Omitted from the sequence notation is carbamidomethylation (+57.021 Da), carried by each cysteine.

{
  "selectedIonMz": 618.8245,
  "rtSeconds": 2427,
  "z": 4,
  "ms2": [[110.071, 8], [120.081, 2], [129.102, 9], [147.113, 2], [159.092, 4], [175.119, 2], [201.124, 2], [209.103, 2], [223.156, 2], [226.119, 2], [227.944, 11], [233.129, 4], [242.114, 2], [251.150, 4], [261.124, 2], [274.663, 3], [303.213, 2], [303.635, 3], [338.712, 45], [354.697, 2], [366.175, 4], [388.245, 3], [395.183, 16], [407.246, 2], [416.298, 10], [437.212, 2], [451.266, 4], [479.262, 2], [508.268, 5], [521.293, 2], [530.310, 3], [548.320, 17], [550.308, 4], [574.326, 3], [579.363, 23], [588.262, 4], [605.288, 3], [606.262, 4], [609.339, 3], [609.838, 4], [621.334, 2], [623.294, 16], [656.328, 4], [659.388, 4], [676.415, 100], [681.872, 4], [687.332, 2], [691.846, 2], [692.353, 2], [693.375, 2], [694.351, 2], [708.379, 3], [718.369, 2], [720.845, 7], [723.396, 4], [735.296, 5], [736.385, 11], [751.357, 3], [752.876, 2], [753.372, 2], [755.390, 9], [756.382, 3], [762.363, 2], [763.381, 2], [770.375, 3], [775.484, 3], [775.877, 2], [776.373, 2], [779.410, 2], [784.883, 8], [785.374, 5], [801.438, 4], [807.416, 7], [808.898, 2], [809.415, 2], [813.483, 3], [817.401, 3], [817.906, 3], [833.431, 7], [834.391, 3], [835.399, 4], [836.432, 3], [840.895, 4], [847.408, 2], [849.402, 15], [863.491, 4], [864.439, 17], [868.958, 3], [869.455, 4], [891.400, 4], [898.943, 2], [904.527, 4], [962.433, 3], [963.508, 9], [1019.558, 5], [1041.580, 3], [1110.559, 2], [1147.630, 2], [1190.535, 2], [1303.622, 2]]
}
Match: WAHLDIAGVM[Oxidation]TNKDEVPYLRK
Estimated probability: 0.99
Modified residues: oxidation on M10
Calculated mass: 2471.2631 Da
Error: +2.3 ppm
Matched intensity: 71%
Species: Heterocephalus glaber
Measured neutral mass: 2471.269 Da
Residues the ladder does not order: W1-H3, T11-N12
Explained peaks: {"110.071": "immonium H", "129.102": "y_1-H2O", "147.113": "y_1", "159.092": "immonium W", "209.103": "internal-AH", "223.156": "internal-HL-CO", "233.129": "internal-PY-CO", "251.150": "internal-HL", "261.124": "internal-PY", "303.213": "y_2", "338.712": "y_5²⁺", "366.175": "internal-HLD", "388.245": "y_6²⁺", "395.183": "b_3", "416.298": "y_3", "437.212": "internal-AHLD", "479.262": "internal-HLDI", "508.268": "b_4", "530.310": "internal-PYLR", "574.326": "y_9²⁺", "579.363": "y_4", "605.288": "b_5-H2O", "623.294": "b_5", "659.388": "y_5-NH3", "676.415": "y_5", "681.872": "y_11²⁺", "693.375": "y_18³⁺", "718.369": "b_6-H2O", "723.396": "y_12-CH4SO²⁺", "736.385": "b_6", "755.390": "y_12²⁺", "775.484": "y_6", "775.877": "b_14-H2O²⁺", "776.373": "b_14-NH3²⁺", "784.883": "b_14²⁺", "801.438": "y_14-CH4SO²⁺", "807.416": "b_7", "833.431": "y_14²⁺", "840.895": "b_15-NH3²⁺", "849.402": "b_15²⁺", "864.439": "b_8", "868.958": "y_15²⁺", "869.455": "y_15²⁺ iso1", "898.943": "b_16²⁺", "904.527": "y_7", "963.508": "b_9", "1019.558": "y_8"}

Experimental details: Species in the dataset: Mus musculus and Heterocephalus glaber. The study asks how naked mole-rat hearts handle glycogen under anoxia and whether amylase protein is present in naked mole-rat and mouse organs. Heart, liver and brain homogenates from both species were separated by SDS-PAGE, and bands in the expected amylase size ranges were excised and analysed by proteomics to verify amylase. Experimental condition: extract: in-gel tryptic digest. The peptides come from proteins digested with trypsin. MS instrument: Orbitrap Exploris 480 | fragmentation: HCD.